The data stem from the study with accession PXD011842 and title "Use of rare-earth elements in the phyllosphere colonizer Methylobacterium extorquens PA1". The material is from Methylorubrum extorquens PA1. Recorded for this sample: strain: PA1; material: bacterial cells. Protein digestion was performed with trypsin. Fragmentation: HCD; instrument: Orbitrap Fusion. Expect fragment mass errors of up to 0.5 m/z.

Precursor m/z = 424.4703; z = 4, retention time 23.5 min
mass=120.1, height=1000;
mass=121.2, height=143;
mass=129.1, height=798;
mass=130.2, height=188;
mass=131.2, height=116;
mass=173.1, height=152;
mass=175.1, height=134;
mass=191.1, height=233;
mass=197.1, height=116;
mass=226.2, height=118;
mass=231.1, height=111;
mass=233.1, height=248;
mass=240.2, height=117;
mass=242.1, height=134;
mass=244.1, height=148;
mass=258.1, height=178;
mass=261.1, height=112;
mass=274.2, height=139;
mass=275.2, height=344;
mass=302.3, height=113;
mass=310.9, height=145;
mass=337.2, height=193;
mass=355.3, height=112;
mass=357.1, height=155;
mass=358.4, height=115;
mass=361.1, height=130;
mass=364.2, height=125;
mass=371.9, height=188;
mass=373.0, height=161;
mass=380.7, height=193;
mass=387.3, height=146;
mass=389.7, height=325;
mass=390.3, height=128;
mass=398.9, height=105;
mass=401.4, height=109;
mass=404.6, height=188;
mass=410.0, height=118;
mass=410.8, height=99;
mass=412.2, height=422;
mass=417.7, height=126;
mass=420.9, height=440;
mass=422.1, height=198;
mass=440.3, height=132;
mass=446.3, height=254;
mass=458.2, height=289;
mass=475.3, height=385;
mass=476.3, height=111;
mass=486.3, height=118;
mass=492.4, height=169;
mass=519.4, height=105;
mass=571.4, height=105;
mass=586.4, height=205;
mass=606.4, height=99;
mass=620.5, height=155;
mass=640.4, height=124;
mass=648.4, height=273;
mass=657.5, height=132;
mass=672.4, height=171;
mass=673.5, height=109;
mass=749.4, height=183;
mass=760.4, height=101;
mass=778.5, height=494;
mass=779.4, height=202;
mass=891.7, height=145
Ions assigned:
* 120.1 = Imm-F
* 129.1 = y1-18
* 258.1 = b2
* 275.2 = y2
* 389.7 = y7^2+
* 446.3 = y8^2+
* 458.2 = b4
* 778.5 = y7
* 779.4 = y7 13C
First choice: KEEAQAFLGTTEDKK (almost certain)
PTMs: none; Calculated mass: 1693.8523 Da; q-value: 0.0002; Precursor neutral mass: 1693.852 Da